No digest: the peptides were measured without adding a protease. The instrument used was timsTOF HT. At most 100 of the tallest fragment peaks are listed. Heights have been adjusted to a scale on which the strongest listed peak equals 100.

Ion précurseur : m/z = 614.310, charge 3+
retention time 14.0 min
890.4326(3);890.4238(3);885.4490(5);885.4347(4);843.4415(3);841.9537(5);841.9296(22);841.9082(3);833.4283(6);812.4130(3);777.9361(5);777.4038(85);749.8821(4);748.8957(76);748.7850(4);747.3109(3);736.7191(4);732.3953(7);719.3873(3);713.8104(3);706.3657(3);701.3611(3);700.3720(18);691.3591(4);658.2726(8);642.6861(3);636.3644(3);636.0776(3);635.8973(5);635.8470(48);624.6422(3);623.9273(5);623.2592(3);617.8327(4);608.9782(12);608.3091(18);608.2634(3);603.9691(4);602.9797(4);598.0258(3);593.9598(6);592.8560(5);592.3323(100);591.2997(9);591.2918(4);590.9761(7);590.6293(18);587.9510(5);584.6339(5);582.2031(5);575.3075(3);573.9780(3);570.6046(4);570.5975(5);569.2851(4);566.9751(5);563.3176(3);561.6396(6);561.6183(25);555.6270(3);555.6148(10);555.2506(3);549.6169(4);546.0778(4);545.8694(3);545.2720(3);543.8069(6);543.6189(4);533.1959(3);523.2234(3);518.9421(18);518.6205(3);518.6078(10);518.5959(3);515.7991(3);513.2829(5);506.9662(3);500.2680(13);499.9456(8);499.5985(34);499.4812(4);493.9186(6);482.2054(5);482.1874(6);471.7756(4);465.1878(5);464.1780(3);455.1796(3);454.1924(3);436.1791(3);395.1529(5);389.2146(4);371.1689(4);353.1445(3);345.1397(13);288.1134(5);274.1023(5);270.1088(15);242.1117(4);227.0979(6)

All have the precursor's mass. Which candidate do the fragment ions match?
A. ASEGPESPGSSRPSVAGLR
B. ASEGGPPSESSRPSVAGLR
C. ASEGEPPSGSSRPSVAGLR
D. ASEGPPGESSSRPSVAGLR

A

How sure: almost certain
Annotation:
  471.7756 y9(2+)
  543.8069 y11(2+)
  592.3323 y12(2+)
  635.8470 y13(2+)
  700.3720 y14(2+)
  748.8957 y15(2+)
  777.4038 y16(2+)
  518.6078 y16(3+)
  841.9296 y17(2+)
  561.6183 y17(3+)
  885.4490 y18(2+)
  590.6293 y18(3+)
  288.1134 b3
  345.1397 b4
  658.2726 b7
  691.3591 y14-18(2+)
  833.4283 y17-17(2+)
  270.1088 b3-18
  608.3091 parent-18(3+)
  242.1117 int(SPG)
  274.1023 int(SEG)
  518.9421 y16(3+)+i